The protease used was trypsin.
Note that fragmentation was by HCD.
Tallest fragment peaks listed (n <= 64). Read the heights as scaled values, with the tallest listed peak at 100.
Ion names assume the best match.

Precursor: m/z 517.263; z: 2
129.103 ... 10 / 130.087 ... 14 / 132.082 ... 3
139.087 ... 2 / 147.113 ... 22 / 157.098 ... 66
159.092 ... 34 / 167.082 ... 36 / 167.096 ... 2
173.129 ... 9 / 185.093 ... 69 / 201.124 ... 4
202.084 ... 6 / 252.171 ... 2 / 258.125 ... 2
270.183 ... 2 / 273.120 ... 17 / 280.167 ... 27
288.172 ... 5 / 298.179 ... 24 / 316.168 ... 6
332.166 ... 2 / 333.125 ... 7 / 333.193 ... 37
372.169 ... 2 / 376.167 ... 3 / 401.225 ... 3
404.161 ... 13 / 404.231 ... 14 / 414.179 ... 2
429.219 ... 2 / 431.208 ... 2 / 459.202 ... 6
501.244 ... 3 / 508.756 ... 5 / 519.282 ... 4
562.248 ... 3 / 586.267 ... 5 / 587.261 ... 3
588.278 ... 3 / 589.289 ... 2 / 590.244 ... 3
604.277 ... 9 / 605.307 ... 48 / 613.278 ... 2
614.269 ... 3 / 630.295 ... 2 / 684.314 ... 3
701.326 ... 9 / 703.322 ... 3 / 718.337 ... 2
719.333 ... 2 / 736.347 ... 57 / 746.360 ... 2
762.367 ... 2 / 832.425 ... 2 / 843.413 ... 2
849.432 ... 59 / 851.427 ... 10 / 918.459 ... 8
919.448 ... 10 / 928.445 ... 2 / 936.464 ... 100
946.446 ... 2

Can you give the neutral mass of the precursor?
Taking the proton mass 1.00728 off the m/z and then multiplying by 2 gives 1032.511 Da.

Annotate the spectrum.
129.10 is y1-18; 130.09 is y1-17; 147.11 is y1; 157.10 is a2; 159.09 is imm(W); 167.08 is b2-18; 173.13 is SL-28 internal; 185.09 is b2; 201.12 is SL internal; 202.08 is SN internal; 258.13 is AW internal; 270.18 is a3; 273.12 is SNA internal; 280.17 is b3-18; 298.18 is b3; 316.17 is y2-17; 332.17 is SLM internal; 333.13 is MSN internal; 333.19 is y2; 372.17 is NAW internal; 401.23 is a4; 404.16 is MSNA internal; 404.23 is y3; 429.22 is b4; 459.20 is SNAW internal; 501.24 is y4-17; 588.28 is y5-17; 605.31 is y5; 630.30 is b6; 701.33 is b7; 718.34 is y6-18; 736.35 is y6; 849.43 is y7; 918.46 is y8-18; 936.46 is y8

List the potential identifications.
PSLMSNAWK 99%

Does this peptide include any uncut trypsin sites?
No missed sites.

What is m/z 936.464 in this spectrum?
That's y8 at m/z 936.464, in other words the last 8 residues (SLMSNAWK), charge 1+.